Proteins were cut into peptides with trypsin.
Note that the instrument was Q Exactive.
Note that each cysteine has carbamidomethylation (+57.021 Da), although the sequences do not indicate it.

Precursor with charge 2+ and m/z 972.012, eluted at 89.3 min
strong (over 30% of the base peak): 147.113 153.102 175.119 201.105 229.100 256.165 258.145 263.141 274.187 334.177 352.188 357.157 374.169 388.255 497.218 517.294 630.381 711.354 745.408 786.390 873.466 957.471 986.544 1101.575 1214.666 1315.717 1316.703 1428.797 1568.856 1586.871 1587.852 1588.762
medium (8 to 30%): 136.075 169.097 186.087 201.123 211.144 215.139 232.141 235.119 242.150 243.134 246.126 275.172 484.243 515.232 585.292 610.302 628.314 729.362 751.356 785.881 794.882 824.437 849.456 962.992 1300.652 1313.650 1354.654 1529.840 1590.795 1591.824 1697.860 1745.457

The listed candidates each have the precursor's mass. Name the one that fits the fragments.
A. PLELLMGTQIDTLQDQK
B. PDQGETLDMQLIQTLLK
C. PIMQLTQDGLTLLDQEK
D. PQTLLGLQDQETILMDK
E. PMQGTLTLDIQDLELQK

The answer is E.

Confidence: very high, 99%
Peak identities:
y1 +K 147.113
y2 +Q 275.172
y3 +L 388.255
y4 +E 517.294
y5 +L 630.381
y6 +D 745.408
y7 +Q 873.466
y8 +I 986.544
y9 +D 1101.575
y10 +L 1214.666
y11 +T 1315.717
y12 +L 1428.797
y13 +T 1529.840
y14 +G 1586.871
b2 +PM 229.100
b3 +Q 357.157
b5 +GT 515.232
b6 +L 628.314
b7 +T 729.362
b9 +LD 957.471
b12 +IQD 1313.650
y2-NH3 258.145
y14-H2O 1568.856
y15-NH3(2+) 849.456
b5-H2O 497.218
b6-H2O 610.302
b7-H2O 711.354
b8-H2O 824.437
a2 201.105
p-H2O(2+) 962.992
int QG 186.087
int TL 215.139
int IQ 242.150
int LE 243.134